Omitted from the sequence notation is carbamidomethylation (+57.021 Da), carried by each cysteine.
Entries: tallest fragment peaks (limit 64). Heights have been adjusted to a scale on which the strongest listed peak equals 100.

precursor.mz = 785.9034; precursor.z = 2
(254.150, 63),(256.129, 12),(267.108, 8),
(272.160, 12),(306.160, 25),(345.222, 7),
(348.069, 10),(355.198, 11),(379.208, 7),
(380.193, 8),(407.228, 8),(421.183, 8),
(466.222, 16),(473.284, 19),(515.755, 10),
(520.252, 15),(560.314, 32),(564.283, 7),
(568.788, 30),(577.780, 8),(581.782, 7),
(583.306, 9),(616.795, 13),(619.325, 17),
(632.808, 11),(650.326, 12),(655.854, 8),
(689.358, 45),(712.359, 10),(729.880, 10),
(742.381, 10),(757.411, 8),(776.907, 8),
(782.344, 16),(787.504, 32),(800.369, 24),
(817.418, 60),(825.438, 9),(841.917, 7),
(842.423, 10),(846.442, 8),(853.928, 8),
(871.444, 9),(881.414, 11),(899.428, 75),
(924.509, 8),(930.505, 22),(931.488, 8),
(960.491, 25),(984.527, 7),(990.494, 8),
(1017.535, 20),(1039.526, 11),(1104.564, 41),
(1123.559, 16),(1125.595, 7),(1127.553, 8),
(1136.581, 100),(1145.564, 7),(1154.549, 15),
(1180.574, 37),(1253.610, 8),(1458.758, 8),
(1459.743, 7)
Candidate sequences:
1. GTLYPDVIESVSYK | very strong
Modified residues: none
Monoisotopic mass: 1569.7926 Da
Mass error: -0.2 ppm
Intensity explained: 24%
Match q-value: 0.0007
Neutral mass: 1569.792 Da
Termini: one end was not made by the enzyme
Order not fixed by the main ion series: G1-L3, S10-K14
What each peak is:
(254.150, 63) <b3-H2O>,(256.129, 12) <?>,(267.108, 8) <?>,
(272.160, 12) <b3>,(306.160, 25) <?>,(345.222, 7) <?>,
(348.069, 10) <?>,(355.198, 11) <?>,(379.208, 7) <?>,
(380.193, 8) <?>,(407.228, 8) <?>,(421.183, 8) <?>,
(466.222, 16) <?>,(473.284, 19) <?>,(515.755, 10) <?>,
(520.252, 15) <?>,(560.314, 32) <?>,(564.283, 7) <?>,
(568.788, 30) <y10 2+>,(577.780, 8) <?>,(581.782, 7) <?>,
(583.306, 9) <y5>,(616.795, 13) <?>,(619.325, 17) <?>,
(632.808, 11) <?>,(650.326, 12) <y11 2+>,(655.854, 8) <?>,
(689.358, 45) <?>,(712.359, 10) <y6>,(729.880, 10) <?>,
(742.381, 10) <?>,(757.411, 8) <?>,(776.907, 8) <parent-H2O 2+>,
(782.344, 16) <?>,(787.504, 32) <?>,(800.369, 24) <?>,
(817.418, 60) <?>,(825.438, 9) <y7>,(841.917, 7) <?>,
(842.423, 10) <?>,(846.442, 8) <?>,(853.928, 8) <?>,
(871.444, 9) <?>,(881.414, 11) <?>,(899.428, 75) <?>,
(924.509, 8) <y8>,(930.505, 22) <?>,(931.488, 8) <?>,
(960.491, 25) <?>,(984.527, 7) <?>,(990.494, 8) <?>,
(1017.535, 20) <?>,(1039.526, 11) <y9>,(1104.564, 41) <?>,
(1123.559, 16) <?>,(1125.595, 7) <?>,(1127.553, 8) <?>,
(1136.581, 100) <y10>,(1145.564, 7) <?>,(1154.549, 15) <?>,
(1180.574, 37) <?>,(1253.610, 8) <?>,(1458.758, 8) <?>,
(1459.743, 7) <?>

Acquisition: Species sampled: Myxococcus xanthus DK 1622. The sample: strain: DK1622 background; material: cells. The digestion used trypsin. Instrument: Orbitrap Exploris 480 (fragmentation by HCD).